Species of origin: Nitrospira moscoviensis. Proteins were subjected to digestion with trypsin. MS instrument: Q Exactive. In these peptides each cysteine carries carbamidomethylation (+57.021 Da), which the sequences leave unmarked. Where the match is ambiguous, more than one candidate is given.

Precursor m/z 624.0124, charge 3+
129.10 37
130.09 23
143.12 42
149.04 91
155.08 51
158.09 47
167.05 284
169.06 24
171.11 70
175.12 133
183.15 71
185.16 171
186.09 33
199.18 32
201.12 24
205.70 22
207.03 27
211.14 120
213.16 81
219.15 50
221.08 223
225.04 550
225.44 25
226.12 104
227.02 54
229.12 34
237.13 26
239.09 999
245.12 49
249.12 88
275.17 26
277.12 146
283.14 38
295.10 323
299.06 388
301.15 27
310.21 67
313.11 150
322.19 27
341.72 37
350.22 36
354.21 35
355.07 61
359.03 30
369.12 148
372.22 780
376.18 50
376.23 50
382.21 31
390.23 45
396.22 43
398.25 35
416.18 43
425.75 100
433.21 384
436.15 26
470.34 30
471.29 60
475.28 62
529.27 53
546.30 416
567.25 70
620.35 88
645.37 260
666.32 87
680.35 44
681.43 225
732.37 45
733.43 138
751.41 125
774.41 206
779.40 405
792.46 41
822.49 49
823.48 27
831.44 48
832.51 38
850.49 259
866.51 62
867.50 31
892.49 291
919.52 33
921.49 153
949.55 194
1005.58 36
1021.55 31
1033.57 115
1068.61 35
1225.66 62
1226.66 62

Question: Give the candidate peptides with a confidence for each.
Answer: LQRPQGVAVFEVIGNSR (0.99)

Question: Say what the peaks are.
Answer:
158.09,y1-NH3
175.12,y1
245.12,y2-NH3
283.14,internal-PQG
376.18,internal-VFE
382.21,internal-PQGV
390.23,b7 2+
398.25,b3
416.18,y4-NH3
425.75,b8 2+
433.21,y4
475.28,b9 2+
529.27,y5-NH3
546.30,y5
645.37,y6
774.41,y7
822.49,a8
850.49,b8
949.55,b9
1225.66,b11
1226.66,b11 iso1
Probable second peptide in the scan: LVHGDSGLLIGQPLVPGAK, 3+, precursor 624.36. Ions: b2 213.16, y3 275.17, b3 350.22, y4 372.22, y5 471.29, b7 666.32, y7 681.43, b8 779.40, b9 892.49